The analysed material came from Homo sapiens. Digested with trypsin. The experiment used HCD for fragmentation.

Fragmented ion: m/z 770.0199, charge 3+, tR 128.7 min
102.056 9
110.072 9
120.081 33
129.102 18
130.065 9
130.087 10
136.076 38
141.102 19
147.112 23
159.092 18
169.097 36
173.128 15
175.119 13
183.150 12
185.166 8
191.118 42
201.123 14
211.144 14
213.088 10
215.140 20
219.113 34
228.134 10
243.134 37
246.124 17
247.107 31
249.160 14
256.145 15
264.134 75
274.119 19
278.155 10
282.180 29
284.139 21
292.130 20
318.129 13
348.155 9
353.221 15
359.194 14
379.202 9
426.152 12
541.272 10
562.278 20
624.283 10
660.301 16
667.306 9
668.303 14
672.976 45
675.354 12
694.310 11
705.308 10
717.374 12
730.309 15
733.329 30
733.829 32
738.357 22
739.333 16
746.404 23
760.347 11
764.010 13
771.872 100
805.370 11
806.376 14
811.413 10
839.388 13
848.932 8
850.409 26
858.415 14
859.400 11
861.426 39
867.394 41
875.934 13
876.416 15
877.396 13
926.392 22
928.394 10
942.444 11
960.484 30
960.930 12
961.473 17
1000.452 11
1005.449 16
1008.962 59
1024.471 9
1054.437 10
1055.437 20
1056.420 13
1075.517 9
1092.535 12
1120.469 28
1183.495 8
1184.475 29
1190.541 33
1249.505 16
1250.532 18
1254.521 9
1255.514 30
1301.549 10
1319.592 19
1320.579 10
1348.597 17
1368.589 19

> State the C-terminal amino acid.
Residue: lysine (K).

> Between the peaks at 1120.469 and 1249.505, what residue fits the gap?
Difference 129.036, in line with glutamate (E) (residue mass 129.043).

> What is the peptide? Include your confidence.
QYPWGTVQVEN(deam)EAHC(cam)DFVK, probability 0.99

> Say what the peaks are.
147.11 y1, 668.30 y5, 805.37 y6, 876.42 y7, 1005.45 y8, 1120.47 y9, 1249.51 y10, 1348.60 y11, 867.39 y15^2, 1008.96 y17^2, 672.98 y17^3, 292.13 b2, 733.33 b6, 129.10 y1-H2O, 130.09 y1-NH3, 246.12 y4-NH3^2, 730.31 y12-NH3^2, 1000.45 y17-NH3^2, 274.12 b2-H2O, 942.44 b8-H2O, 264.13 a2, 764.01 p-H2O^3, 102.06 E immonium, 110.07 H immonium, 120.08 F immonium, 136.08 Y immonium, 159.09 W immonium